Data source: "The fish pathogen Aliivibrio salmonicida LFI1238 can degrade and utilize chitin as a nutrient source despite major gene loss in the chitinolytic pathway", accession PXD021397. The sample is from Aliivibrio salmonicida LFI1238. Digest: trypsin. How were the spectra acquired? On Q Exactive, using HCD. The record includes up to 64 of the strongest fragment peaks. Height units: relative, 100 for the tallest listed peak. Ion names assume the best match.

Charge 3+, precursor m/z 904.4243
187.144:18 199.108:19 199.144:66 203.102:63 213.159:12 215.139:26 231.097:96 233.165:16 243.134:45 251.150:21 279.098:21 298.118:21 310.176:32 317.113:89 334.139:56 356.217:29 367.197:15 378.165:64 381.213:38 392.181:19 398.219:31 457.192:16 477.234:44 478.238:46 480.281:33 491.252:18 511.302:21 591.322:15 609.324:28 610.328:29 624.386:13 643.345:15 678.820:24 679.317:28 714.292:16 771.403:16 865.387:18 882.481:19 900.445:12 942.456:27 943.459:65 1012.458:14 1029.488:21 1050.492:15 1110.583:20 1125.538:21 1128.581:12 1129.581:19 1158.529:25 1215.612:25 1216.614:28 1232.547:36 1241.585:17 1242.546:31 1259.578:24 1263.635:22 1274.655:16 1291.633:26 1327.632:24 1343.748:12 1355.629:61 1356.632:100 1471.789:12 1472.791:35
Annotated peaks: 310.176 y2, 381.213 y3, 480.281 y4, 643.345 y5, 771.403 y6, 900.445 y7, 1029.488 y8, 1158.529 y9, 1259.578 y10, 1356.632 y11, 678.820 y11++, 231.097 b2, 378.165 b3, 491.252 b4, 1242.546 b10, 1355.629 b11, 1012.458 y8-NH3, 1291.633 b11-CH4SO, 203.102 a2, 1327.632 a11, 457.192 internal-PTEE, 714.292 internal-PTEEEQ, 679.317 y11++ M+1
Top candidate: TEFLFM[Oxidation]DRDALPTEEEQYVAYK
Confidence: 0.99
Modifications: oxidation on M6 | Elemental formula: C122H179N27O41S | Theoretical neutral mass: 2710.2472 Da | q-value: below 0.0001 | Taxon: Aliivibrio salmonicida